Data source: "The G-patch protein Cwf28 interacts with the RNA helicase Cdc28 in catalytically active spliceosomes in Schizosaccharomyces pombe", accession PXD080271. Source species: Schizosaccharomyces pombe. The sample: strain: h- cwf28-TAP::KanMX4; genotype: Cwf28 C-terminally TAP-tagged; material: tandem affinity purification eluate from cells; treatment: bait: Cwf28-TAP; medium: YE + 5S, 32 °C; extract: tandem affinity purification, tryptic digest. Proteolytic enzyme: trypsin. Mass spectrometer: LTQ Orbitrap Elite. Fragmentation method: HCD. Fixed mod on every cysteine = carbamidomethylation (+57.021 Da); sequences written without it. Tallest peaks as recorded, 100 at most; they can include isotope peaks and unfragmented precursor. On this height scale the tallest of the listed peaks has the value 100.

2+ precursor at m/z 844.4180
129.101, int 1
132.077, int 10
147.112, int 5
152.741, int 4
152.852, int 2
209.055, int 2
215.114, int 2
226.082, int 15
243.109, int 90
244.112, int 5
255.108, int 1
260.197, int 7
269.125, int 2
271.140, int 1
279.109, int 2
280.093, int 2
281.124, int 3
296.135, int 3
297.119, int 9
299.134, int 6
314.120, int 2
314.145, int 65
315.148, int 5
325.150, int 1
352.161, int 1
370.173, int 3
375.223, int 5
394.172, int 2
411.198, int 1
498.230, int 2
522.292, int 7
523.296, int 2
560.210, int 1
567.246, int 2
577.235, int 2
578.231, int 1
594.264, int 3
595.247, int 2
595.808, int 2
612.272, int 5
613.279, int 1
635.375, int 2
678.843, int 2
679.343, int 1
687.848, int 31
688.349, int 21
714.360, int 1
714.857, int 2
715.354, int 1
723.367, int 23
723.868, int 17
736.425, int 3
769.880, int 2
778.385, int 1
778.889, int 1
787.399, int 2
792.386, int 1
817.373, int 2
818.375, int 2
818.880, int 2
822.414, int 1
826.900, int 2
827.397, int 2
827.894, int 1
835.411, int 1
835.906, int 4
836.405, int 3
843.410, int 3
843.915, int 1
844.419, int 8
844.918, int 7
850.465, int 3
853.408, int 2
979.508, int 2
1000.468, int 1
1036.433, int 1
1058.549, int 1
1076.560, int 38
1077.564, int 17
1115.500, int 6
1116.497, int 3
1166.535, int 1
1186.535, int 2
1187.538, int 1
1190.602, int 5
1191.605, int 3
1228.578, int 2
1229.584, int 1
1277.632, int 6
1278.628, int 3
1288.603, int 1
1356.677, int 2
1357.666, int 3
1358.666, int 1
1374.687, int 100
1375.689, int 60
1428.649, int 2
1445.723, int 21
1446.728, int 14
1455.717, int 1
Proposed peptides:
  NQAPSNPENTIFDIK - confident
Modified residues: none
Chemical formula: C73H114N20O26
Share of listed intensity explained: 89%
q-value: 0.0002
Protein: Endoplasmic reticulum chaperone BiP (bip1, P36604)
Protein positions: 88-102
Precursor neutral mass: 1686.821 Da
Residues whose order the peaks leave open: none
Ion assignments: y1 147.112 | y2 260.197 | y3 375.223 | y4 522.292 | y5 635.375 | y6 736.425 | y7 850.465 | y8 979.508 | y9 1076.560 | y10 1190.602 | y10++ 595.808 | y11 1277.632 | y12 1374.687 | y12++ 687.848 | y13 1445.723 | y13++ 723.367 | y14++ 787.399 | b2 243.109 | b3 314.145 | b4 411.198 | b5 498.230 | b6 612.272 | b11 1166.535 | y1-H2O 129.101 | y9-H2O 1058.549 | y12-H2O 1356.677 | y12-NH3 1357.666 | y12-H2O++ 678.843 | y13-H2O++ 714.360 | y13-NH3++ 714.857 | y14-H2O++ 778.385 | b2-NH3 226.082 | b3-H2O 296.135 | b3-NH3 297.119 | b4-NH3 394.172 | b6-H2O 594.264 | b6-NH3 595.247 | b10-NH3 1036.433 | a2 215.114 | precursor-H2O++ 835.411 | precursor-NH3++ 835.906 | precursor++ 844.419 | PSN-H2O internal 281.124 | PSN internal 299.134 | APSN internal 370.173 | b2 13C 244.112 | b3 13C 315.148 | y4 13C 523.296 | b6 13C 613.279 | y12-H2O++ 13C 679.343 | y12++ 13C 688.349 | y13-NH3++ 13C 715.354 | y13++ 13C 723.868 | y14-H2O++ 13C 778.889 | precursor-NH3++ 13C 836.405 | precursor++ 13C 844.918 | y9 13C 1077.564 | y10 13C 1191.605 | y11 13C 1278.628 | y12-NH3 13C 1358.666 | y12 13C 1375.689 | y13 13C 1446.728